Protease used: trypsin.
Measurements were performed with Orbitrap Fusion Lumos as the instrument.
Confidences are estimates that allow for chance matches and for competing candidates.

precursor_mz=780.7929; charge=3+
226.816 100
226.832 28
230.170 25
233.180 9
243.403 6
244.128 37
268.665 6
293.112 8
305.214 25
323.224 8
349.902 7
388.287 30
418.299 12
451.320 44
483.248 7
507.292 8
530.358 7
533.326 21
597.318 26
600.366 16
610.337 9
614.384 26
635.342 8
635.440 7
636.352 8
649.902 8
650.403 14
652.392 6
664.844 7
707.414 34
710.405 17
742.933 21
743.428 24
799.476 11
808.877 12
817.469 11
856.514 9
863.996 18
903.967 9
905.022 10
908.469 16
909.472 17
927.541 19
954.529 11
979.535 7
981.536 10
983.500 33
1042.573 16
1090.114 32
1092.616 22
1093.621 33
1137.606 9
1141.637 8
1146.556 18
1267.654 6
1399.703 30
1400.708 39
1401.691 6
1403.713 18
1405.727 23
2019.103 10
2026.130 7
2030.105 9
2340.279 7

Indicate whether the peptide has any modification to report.
The answer is yes: a TMTpro tag on the N-terminus, a TMTpro tag on K3 and a TMTpro tag on K12.

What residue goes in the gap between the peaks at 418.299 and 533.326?
gap=115.027; residue=aspartate (D); residue mass=115.027

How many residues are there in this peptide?
12 residues in total.

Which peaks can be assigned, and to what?
m/z 451.320: y1 +K(tmtpro)
m/z 614.384: y2 +Y
m/z 743.428: y3 +E
m/z 856.514: y4 +L
m/z 927.541: y5 +A
m/z 1042.573: y6 +D
m/z 1141.637: y7 +V
m/z 418.299: b1 +(tmtpro)-I
m/z 533.326: b2 +D
m/z 600.366: b5 2+ +K(tmtpro)SF
m/z 649.902: b6 2+ +V
m/z 707.414: b7 2+ +D
m/z 742.933: b8 2+ +A
m/z 799.476: b9 2+ +L
m/z 863.996: b10 2+ +E
m/z 305.214: tag ion

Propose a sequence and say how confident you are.
- (tmtpro)-IDK(tmtpro)SFVDALEYK(tmtpro) | 99%

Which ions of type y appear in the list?
y1, y2, y3, y4, y5, y6 and y7.